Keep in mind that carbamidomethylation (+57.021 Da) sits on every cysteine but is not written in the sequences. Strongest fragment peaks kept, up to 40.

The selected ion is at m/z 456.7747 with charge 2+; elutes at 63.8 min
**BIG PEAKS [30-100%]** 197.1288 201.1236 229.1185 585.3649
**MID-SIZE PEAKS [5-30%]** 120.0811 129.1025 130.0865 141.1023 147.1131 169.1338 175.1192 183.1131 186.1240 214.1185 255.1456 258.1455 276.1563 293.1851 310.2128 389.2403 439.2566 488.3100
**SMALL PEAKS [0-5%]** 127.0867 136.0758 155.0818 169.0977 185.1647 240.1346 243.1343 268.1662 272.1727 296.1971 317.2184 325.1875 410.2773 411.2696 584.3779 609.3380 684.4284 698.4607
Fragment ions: 129.1025 [y1-H2O], 130.0865 [y1-NH3], 147.1131 [y1], 169.1338 [int. VP-CO], 197.1288 [int. VP], 201.1236 [a2], 229.1185 [b2], 243.1343 [int. LE], 258.1455 [y2-H2O], 276.1563 [y2], 293.1851 [y5²⁺], 296.1971 [int. VPV], 310.2128 [int. LVP], 389.2403 [y3], 439.2566 [int. PVLE], 488.3100 [y4], 585.3649 [y5], 684.4284 [y6]
Interpretation: DLVPVLEK (confidence 99%)
Modifications: none
Molecular formula: C42H73N9O13
Calculated mass: 911.5328 Da
Precursor mass error: +2.3 ppm
Explained intensity: 72%
Cleavages seen: 6 of 7
Measured neutral mass: 911.535 Da

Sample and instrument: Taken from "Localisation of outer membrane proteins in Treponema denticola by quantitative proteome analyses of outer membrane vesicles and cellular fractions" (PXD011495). The sample comes from Treponema denticola ATCC 35405. Protease for the digest: trypsin. Tandem mass spectra were obtained on Q Exactive by means of HCD fragmentation.